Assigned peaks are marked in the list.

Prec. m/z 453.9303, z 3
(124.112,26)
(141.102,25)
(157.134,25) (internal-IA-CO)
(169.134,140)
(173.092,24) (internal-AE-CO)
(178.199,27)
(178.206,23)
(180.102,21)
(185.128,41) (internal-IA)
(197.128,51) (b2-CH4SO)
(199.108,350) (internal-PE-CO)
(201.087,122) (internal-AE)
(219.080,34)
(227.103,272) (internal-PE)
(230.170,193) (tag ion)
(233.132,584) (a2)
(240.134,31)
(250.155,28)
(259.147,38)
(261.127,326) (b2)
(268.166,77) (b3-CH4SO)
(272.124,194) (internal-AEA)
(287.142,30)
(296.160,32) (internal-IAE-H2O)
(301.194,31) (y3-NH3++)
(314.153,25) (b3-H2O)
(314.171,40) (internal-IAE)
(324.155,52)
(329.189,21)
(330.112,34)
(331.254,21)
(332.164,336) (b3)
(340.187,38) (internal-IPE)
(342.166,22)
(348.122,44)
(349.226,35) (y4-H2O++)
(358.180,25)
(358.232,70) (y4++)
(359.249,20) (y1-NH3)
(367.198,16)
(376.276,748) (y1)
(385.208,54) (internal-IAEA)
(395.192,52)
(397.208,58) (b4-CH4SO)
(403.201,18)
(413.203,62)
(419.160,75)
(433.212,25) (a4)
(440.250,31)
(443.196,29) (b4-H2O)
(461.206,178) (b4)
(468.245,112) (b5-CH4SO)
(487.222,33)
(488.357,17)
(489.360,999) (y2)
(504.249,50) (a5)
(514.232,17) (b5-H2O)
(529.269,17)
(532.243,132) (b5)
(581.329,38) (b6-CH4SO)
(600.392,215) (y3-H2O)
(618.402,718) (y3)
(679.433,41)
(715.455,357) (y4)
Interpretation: M[+15.9949]IAEAIPELK[+229.1629]
ID confidence: 0.99
Other contenders: none close
Modified residues: oxidation on M1 and a TMT 6/10/11-plex tag on K10; Elemental formula: C58[13C]4H107N12[15N]O18S; Monoisotopic mass: 1358.7682 Da; Mass error: +0.6 ppm; Protein match: Malate dehydrogenase, mitochondrial (Mdh2, P08249); Position in protein: 315-324; Precursor neutral mass: 1358.769 Da; Order not shown by the fragments: M1-I2

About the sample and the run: The origin of the sample is Mus musculus. The protease here was trypsin. Measured on Orbitrap Fusion Lumos (HCD).